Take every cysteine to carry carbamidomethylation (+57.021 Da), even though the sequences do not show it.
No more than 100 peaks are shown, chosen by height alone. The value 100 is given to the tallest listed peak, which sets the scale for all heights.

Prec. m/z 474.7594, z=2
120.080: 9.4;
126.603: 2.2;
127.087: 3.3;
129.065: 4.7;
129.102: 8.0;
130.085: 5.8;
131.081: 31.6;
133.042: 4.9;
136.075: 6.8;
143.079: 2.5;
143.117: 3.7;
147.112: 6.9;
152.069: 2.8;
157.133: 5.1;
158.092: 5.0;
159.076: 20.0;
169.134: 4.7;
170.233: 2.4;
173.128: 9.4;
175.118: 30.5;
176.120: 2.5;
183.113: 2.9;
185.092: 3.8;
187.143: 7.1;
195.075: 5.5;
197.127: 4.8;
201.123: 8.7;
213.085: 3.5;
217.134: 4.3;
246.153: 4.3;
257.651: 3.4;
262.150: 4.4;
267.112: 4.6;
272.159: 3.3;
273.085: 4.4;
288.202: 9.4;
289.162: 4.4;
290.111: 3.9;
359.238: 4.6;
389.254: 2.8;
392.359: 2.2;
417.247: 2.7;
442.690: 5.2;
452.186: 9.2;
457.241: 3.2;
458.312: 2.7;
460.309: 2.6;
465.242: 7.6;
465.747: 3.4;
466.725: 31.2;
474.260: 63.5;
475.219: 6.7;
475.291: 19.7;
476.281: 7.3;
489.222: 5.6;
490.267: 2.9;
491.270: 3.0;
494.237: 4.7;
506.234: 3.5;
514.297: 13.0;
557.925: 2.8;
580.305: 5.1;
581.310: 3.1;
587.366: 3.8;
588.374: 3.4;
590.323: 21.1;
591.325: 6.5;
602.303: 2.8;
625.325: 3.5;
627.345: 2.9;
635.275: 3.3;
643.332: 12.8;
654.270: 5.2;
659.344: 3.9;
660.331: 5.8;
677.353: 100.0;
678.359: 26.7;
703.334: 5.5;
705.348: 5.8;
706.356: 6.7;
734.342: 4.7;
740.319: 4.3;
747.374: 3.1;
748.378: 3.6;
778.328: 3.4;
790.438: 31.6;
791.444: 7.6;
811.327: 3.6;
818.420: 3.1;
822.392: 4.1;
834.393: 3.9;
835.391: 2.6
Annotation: 131.081 a_2, 158.092 y_1-NH3, 159.076 b_2, 173.128 internal IS-CO, 175.118 y_1, 176.120 y_1 M+1, 183.113 internal IS-H2O, 201.123 internal IS, 272.159 b_3, 288.202 y_2, 389.254 y_3, 590.323 y_5, 591.325 y_5 M+1, 659.344 y_6-H2O, 660.331 y_6-NH3, 677.353 y_6, 678.359 y_6 M+1, 790.438 y_7, 791.444 y_7 M+1
Peptide: SAISNSTLR
Assignment confidence: 0.99
Intensity explained: 43%; Cleavages seen: 6 of 8; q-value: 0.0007; Source protein: Tyramine beta-hydroxylase (tbh-1, Q9XTQ6); Protein positions: 551-559; Observed mass: 947.504 Da; Stretches of unproven order: S1-A2, N5-S6

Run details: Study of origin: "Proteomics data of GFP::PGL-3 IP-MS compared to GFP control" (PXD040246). This sample is of Caenorhabditis elegans origin. Cleavage enzyme: trypsin. The instrument was Orbitrap Exploris 480, and the fragmentation method was HCD.